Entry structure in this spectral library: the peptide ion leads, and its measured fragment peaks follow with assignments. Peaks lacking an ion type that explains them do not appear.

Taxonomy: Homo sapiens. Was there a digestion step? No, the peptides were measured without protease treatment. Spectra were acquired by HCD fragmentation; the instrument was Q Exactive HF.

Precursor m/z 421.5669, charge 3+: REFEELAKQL
  101.07: 153 (imm(Q))
  102.06: 1000 (imm(E))
  112.09: 45 (imm(R-NH3))
  120.08: 408 (imm(F))
  132.10: 239 (y1)
  200.14: 448 (int AK)
  242.15: 331 (y2-H2O)
  243.14: 311 (y2-NH3)
  257.16: 36 (int KQ)
  258.16: 34 (a2)
  260.16: 300 (y2)
  269.13: 49 (b2-NH3)
  277.12: 33 (int EF)
  286.15: 402 (b2)
  286.69: 73 (y5++)
  313.23: 74 (int LAK)
  328.20: 199 (int AKQ)
  371.23: 44 (y3-NH3)
  388.26: 242 (y3)
  405.23: 301 (a3)
  415.21: 41 (b3-H2O)
  433.22: 732 (b3)
  441.29: 131 (y4-H2O)
  442.27: 163 (y4-NH3)
  459.30: 407 (y4)
  534.27: 210 (a4)
  545.24: 35 (b4-NH3)
  555.35: 44 (y5-NH3)
  557.29: 80 (b9-H2O++)
  562.27: 845 (b4)
  566.30: 88 (b9++)
  572.38: 118 (y5)
  663.31: 278 (a5)
  673.30: 88 (b5-H2O)
  674.29: 42 (b5-H2O iso1)
  691.31: 876 (b5)
  804.40: 78 (b6)
  875.43: 94 (b7)
  1003.53: 82 (b8)
Reliability: 99%